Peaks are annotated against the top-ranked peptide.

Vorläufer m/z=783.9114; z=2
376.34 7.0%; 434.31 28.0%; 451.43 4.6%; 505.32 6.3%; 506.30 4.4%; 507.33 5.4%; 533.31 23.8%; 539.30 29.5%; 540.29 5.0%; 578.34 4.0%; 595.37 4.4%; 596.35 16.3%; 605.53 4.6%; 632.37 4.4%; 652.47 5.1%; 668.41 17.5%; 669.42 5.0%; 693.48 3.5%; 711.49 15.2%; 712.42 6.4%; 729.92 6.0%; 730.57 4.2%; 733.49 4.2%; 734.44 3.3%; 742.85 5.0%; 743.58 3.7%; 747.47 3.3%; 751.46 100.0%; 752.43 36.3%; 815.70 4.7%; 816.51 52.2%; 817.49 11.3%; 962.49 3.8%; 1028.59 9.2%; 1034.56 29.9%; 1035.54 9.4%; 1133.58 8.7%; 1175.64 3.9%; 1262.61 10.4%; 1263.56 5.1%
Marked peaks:
539.30 → y4
751.46 → y6 +PD
376.34 → y6²⁺
1034.56 → y9 +PAD
1133.58 → y10 +V
434.31 → b1 +[+304.2054]-E
533.31 → b2 +V
816.51 → b5 +PAD
1028.59 → b7 +PD
733.49 → y6-H2O
505.32 → a2
540.29 → y4 iso1
752.43 → y6 iso1
817.49 → b5 iso1
1035.54 → y9 iso1
Candidate: [+304.2054]-EVPADPDVHQR
Estimated confidence: 99%
Modifications: an iTRAQ 8-plex tag on the N-terminus | Molecular formula: C60[13C]7H107N20[15N]O22 | Theoretical neutral mass: 1565.8105 Da | Bond coverage: 4 of 10 | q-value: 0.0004 | Residues the ladder does not order: P3-D5, P6-D7, V8-R11

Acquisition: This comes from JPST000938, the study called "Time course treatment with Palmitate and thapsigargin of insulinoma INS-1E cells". The origin of the sample is Rattus rattus. Conditions of this sample: material: INS-1E insulinoma cells; strain: INS-1E. The protease here was trypsin. Acquired on LTQ Orbitrap Velos with CID. Fragment masses are of low resolution, good to about 0.5 m/z.